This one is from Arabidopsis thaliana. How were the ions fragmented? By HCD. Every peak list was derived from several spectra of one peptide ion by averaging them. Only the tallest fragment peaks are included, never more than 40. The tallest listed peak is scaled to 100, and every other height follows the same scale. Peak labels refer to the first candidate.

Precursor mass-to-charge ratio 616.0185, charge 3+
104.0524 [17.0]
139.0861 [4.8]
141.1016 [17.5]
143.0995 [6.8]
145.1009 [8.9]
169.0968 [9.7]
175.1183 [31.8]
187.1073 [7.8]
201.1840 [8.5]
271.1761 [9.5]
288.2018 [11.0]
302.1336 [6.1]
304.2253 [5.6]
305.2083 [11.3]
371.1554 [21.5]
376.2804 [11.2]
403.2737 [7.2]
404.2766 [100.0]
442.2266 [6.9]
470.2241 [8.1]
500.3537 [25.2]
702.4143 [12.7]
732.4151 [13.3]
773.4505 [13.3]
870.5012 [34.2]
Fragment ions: b1+ = 404.2766; y8+ = 870.5012; y1+ = 175.1183; y4+ = 500.3537; int. PASD = 371.1554; int. PA-CO = 141.1016; M immonium = 104.0524; b5+ = 732.4151; y7+ = 773.4505; y6+ = 702.4143; cleaved tag = 305.2083; a1+ = 376.2804; y2+ = 288.2018; int. PA = 169.0968; y2-NH3+ = 271.1761; int. PASDV = 470.2241; int. PSSGL = 442.2266; int. SDV = 302.1336
Peptide: [+304.2054]-VPSSGLMPASDVLIR (firm, 99%)
Modified residues: an iTRAQ 8-plex tag on the N-terminus
Molecular formula: C74[13C]7H140N21[15N]O24S
Theoretical neutral mass: 1845.0337 Da
Cleavages seen: 8 of 14